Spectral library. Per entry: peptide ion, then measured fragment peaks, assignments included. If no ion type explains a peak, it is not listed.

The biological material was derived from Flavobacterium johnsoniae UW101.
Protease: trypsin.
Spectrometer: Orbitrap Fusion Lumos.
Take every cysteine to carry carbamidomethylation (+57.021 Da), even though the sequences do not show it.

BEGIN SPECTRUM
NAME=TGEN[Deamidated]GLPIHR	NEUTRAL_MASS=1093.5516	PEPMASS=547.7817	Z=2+
{110.070, 133} "imm. H"
{131.081, 144} "a2"
{159.075, 334} "b2"
{175.118, 304} "y1"
{187.071, 63} "int. GE"
{270.106, 61} "b3-H2O"
{288.117, 131} "b3"
{302.097, 63} "int. GEN[Deamidated]"
{312.176, 147} "y2"
{318.203, 44} "y5^2"
{404.227, 83} "y7^2"
{460.167, 47} "b5"
{468.745, 57} "y8^2"
{497.256, 73} "y9^2"
{505.287, 59} "y4-NH3"
{522.312, 1000} "y4"
{635.393, 108} "y5"
{692.417, 395} "y6"
{790.418, 51} "y7-NH3"
{807.442, 666} "y7"
{936.485, 138} "y8"
{993.501, 62} "y9"
END SPECTRUM
Estimated confidence: 99%